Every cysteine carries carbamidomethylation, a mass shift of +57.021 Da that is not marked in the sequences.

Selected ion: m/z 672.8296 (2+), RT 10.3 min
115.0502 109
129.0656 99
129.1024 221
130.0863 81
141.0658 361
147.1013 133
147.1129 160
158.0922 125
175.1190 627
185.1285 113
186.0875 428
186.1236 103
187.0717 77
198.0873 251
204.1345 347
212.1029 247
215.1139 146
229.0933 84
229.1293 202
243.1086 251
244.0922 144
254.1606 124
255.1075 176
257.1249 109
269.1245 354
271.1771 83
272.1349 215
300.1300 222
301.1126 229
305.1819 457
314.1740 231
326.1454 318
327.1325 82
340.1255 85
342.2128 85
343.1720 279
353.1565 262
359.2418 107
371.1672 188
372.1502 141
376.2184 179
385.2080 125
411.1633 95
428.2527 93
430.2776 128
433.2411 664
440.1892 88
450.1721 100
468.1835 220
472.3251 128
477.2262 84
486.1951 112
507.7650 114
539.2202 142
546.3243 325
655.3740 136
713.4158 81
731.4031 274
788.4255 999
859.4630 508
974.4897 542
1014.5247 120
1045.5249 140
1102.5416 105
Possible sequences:
#1 GGAGGADAGGGALGATGK	high
Modified residues: none; Elemental formula: C53H89N19O22; Precursor error: +1.3 ppm; Backbone bonds with an ion: 14 of 17; Source protein: Uncharacterized protein (CHLRE_12g522150v5, A0A2K3D452); Residues: 374-391; Observed mass: 1343.645 Da; Order not fixed by the main ion series: G10-A12
Marked peaks: 115.0502: b2; 129.0656: int. GA; 129.1024: y1-H2O; 130.0863: y1-NH3; 147.1129: y1; 158.0922: a3; 185.1285: int. AL; 186.0875: b3; 186.1236: y2-H2O; 187.0717: int. AD; 204.1345: y2; 215.1139: a4; 243.1086: b4; 244.0922: int. GAD; 257.1249: int. AGGA; 272.1349: a5; 300.1300: b5; 301.1126: int. GGAD; 305.1819: y3; 343.1720: a6; 353.1565: b6-H2O; 371.1672: b6; 376.2184: y4; 433.2411: y5; 468.1835: b7-H2O; 486.1951: b7; 539.2202: b8-H2O; 546.3243: y6; 731.4031: y9; 788.4255: y10; 859.4630: y11; 974.4897: y12; 1045.5249: y13; 1102.5416: y14
Probably co-isolated: GPGGGGGGGGGMSGPMR (2+), giving 175.1190: y1; 212.1029: b3; 269.1245: b4; 326.1454: b5; 440.1892: b7

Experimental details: The biological source of the sample is Chlamydomonas reinhardtii. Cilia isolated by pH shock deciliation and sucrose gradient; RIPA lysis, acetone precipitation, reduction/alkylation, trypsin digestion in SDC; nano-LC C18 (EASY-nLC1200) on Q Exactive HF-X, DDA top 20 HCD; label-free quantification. Sample conditions: strain: 21gr (CC-1690, mt+); genotype: wild type; material: cilia. Digestion was done with trypsin. The data were collected using HCD fragmentation.